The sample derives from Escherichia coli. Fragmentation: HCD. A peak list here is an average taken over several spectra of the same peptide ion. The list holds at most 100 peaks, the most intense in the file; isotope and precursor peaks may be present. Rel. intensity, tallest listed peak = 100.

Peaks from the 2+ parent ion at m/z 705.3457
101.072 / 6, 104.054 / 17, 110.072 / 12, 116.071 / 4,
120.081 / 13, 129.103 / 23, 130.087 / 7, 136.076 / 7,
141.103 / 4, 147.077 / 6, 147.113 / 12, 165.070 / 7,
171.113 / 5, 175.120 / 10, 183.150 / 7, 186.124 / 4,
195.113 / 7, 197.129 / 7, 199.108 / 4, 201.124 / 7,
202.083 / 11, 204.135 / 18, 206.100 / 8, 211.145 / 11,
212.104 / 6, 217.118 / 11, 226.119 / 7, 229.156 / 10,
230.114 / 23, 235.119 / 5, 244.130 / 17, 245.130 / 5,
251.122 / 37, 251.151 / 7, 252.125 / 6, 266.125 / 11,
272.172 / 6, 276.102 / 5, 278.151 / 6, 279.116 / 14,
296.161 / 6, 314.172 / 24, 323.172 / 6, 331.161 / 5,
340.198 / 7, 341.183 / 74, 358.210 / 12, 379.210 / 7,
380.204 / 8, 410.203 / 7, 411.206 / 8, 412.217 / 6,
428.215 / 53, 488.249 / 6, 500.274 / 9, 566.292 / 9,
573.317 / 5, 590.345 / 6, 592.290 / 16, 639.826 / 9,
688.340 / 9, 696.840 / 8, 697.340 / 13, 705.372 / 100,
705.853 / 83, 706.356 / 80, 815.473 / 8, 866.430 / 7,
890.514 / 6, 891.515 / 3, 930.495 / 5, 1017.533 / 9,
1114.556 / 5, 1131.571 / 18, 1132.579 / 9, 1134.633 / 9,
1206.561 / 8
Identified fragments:
y1 147.11
y2 204.14
y7 815.47
y8 930.50
y9 1017.53
y10 1131.57
y10²⁺ 566.29
y11²⁺ 639.83
b2 279.12
b10 1206.56
y1-H2O 129.10
y1-NH3 130.09
y2-H2O 186.12
y10-NH3 1114.56
a2 251.12
precursor-NH3²⁺ 696.84
immonium M 104.05
immonium F 120.08
a2 13C 252.13
precursor-NH3²⁺ 13C 697.34
y10 13C 1132.58
Likeliest peptide: MFNSDNLRLDGK (confidence 99%)
Formula: C59H96N18O20S
Backbone bonds with an ion: 7 of 11
Protein's organism: Escherichia coli
Residues the ladder does not order: N6-D10